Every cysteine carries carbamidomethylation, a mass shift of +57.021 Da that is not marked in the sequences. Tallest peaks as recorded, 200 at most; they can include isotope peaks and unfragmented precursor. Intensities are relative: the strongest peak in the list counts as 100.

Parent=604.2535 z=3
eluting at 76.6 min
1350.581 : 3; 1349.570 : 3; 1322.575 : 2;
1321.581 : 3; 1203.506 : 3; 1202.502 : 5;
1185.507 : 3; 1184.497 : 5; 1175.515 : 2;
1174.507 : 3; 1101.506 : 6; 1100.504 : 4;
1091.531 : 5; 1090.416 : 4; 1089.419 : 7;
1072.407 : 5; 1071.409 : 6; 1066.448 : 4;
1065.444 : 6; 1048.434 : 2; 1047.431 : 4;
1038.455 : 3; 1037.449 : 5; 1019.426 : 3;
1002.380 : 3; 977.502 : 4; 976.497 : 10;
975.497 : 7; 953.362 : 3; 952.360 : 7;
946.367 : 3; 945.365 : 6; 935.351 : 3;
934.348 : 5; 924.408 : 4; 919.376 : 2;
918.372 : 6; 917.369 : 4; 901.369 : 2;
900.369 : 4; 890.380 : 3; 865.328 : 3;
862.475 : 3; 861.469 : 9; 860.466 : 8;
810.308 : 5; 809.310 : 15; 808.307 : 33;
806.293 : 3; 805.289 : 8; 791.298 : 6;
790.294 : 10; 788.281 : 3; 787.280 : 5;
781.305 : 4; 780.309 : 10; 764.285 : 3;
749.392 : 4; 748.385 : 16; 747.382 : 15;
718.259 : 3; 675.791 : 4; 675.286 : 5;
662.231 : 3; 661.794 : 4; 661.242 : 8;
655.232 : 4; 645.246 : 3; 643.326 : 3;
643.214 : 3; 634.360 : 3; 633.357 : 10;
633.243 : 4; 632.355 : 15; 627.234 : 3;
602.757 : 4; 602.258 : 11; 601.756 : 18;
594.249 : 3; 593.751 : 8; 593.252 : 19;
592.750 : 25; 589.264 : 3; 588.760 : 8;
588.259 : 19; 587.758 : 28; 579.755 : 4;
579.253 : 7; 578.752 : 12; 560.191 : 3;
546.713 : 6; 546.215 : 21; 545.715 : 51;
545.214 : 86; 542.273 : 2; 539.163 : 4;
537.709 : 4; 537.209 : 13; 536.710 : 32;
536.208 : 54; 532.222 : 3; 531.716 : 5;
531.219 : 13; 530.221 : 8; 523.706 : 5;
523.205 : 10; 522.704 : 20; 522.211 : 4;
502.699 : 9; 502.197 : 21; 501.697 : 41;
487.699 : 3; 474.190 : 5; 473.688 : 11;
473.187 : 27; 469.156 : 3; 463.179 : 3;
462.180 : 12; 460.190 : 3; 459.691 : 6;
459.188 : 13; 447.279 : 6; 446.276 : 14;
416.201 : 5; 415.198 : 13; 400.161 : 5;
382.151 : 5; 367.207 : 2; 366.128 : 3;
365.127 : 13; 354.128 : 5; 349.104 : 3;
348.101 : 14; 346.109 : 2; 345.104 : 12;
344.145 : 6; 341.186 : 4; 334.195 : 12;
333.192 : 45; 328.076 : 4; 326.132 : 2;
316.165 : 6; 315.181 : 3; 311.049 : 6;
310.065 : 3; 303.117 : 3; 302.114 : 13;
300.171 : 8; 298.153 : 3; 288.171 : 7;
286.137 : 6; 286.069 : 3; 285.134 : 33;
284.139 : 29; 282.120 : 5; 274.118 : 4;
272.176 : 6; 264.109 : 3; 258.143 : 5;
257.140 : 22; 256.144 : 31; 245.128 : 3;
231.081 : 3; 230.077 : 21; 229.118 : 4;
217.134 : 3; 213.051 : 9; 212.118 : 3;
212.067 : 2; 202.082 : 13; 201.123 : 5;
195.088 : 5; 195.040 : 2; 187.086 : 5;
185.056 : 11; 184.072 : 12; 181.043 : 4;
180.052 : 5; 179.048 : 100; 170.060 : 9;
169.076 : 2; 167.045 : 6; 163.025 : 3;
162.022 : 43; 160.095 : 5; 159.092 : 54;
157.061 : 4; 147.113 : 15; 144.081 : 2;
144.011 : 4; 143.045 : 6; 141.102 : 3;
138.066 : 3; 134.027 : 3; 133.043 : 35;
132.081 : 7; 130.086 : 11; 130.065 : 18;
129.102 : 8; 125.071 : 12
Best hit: HFDCTFHGSIFPWC
Assignment confidence: near certain
Modified residues: only the fixed ones
Calculated monoisotopic mass: 1809.7392 Da
Precursor error: -0.3 ppm
Share of listed intensity explained: 54%
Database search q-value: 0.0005
Precursor neutral mass: 1809.739 Da
Peptide ends: one end was not made by the enzyme
Residues the ladder does not order: H1-F2
Matched peaks: 179.048 = y1 | 545.214 = b9++ | 159.092 = imm. W | 536.208 = b9-H2O++ | 545.715 = b9++ isotope | 501.697 = b8++ | 133.043 = imm. C(cam) | 808.307 = b6 | 285.134 = b2 | 536.710 = b9-H2O++ isotope | 256.144 = PW-CO internal | 284.139 = PW internal | 473.187 = b7++ | 592.750 = b10-H2O++ | 257.140 = a2 | 502.197 = b8++ isotope | 546.215 = CTFH internal | 593.252 = b10-H2O++ isotope | 601.756 = b10++ | 809.310 = b6 isotope | 537.209 = b9-H2O++ 2nd isotope | 365.127 = y2 | 462.180 = y3 | 602.258 = b10++ isotope | 473.688 = b7++ isotope | 790.294 = b6-H2O | 780.309 = a6 | 502.699 = b8++ 2nd isotope | 593.751 = b10-H2O++ 2nd isotope | 661.242 = b5 | 1089.419 = b9 | 945.365 = b7 | 1071.409 = b9-H2O | 286.137 = b2 isotope | 791.298 = b6-H2O isotope | 160.095 = imm. W isotope | 400.161 = b3 | 180.052 = y1 isotope | 282.120 = HGS internal | 675.286 = b11++ | 1202.502 = b10 | 1184.497 = b10-H2O | 810.308 = b6 2nd isotope | 382.151 = b3-H2O | 474.190 = b7++ 2nd isotope | 201.123 = SI internal | 195.088 = HG internal | 1072.407 = b9-H2O isotope | 258.143 = GSI internal | 602.757 = b10++ 2nd isotope | 917.369 = a7 | 1090.416 = b9 isotope | 675.791 = b11++ isotope | 633.243 = a5 | 537.709 = b9-H2O++ 3rd isotope | 217.134 = FP-CO internal | 245.128 = FP internal | 594.249 = b10-H2O++ 3rd isotope | 264.109 = HGS-H2O internal | 1350.581 = b11 isotope | 1203.506 = b10 isotope | 1349.570 = b11 | 946.367 = b7 isotope | 463.179 = y3 isotope | 1185.507 = b10-H2O isotope | 1002.380 = b8 | 1174.507 = a10 | 560.191 = b4 | 366.128 = y2 isotope | 1321.581 = a11 | 1175.515 = a10 isotope | 1322.575 = a11 isotope

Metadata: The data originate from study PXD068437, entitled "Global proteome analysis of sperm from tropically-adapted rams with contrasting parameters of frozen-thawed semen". Taxon: Ovis aries. Washed sperm lysed in urea buffer, acetone-precipitated, reduced with DTT, alkylated with iodoacetamide, trypsin digested, C18 desalted; nano-UHPLC C18 with 170 min gradient, Q Exactive Plus, positive-mode DDA top-20 HCD, technical duplicates. Experimental condition: strain: hair sheep. The proteins had been digested by trypsin. The data come from Q Exactive Plus.